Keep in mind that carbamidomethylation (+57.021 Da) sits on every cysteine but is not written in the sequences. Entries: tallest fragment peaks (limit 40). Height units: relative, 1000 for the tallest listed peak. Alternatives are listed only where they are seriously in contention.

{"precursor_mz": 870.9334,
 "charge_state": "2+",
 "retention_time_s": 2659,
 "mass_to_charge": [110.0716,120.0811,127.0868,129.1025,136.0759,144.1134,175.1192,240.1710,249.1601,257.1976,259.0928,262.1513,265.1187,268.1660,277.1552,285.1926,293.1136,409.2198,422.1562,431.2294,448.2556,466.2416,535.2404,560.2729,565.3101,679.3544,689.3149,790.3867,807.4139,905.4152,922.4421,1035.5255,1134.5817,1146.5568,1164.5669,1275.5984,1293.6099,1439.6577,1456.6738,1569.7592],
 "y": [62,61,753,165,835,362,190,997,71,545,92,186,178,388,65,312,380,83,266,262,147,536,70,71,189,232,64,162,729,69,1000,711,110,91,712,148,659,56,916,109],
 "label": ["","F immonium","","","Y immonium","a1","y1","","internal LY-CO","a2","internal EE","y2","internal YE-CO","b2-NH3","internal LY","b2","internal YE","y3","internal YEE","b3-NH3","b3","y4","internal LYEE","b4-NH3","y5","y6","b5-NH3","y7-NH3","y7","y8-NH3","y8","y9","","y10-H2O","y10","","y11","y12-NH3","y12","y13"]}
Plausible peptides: {"[Carbamyl]-KLYEEIDQNVGFSR": "almost certain"}
Mass error: +2.5 ppm
Order taken from the database: none

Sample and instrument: The sample originates from Homo sapiens. Experimental condition: clinical group: histologically normal; time: adult; material: adrenal gland; extract: SDS-PAGE gel protein fractionation; method: gel fractionation, LTQ Orbitrap Velos; fraction: 12. Peptides were generated by digestion with trypsin. Tandem mass spectra were obtained by HCD.